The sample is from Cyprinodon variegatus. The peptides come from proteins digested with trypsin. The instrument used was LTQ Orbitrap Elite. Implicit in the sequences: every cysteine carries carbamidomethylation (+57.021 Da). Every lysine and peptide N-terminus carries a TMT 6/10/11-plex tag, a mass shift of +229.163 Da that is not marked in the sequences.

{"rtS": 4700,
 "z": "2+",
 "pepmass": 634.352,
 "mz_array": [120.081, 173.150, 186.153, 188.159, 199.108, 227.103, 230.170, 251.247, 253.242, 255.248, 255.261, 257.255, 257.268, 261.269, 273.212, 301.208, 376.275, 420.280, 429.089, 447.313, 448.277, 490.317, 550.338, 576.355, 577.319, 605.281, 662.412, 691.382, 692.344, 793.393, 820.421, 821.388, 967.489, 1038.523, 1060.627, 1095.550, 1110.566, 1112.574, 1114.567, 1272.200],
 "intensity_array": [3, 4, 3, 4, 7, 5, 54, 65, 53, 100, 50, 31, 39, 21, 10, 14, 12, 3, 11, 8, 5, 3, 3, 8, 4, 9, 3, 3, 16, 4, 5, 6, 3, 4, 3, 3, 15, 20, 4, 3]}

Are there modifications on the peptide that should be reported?
No, nothing to report.

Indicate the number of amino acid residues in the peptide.
A total of 7 residues.

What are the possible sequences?
AFEDEAK
Reliability: 99%
Not ruled out: none close

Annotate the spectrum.
F immonium at 120.081, cleaved tag at 230.170, a1 at 273.212, b1 at 301.208, y1 at 376.275, a2 at 420.280, y2 at 447.313, b2 at 448.277, y3 at 576.355, b3 at 577.319, y4 at 691.382, b4 at 692.344, a5 at 793.393, y5 at 820.421, b5 at 821.388, y6 at 967.489

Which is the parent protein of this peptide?
Proliferation-associated 2G4, a (A0A3Q2DKN0), residues 280 to 286.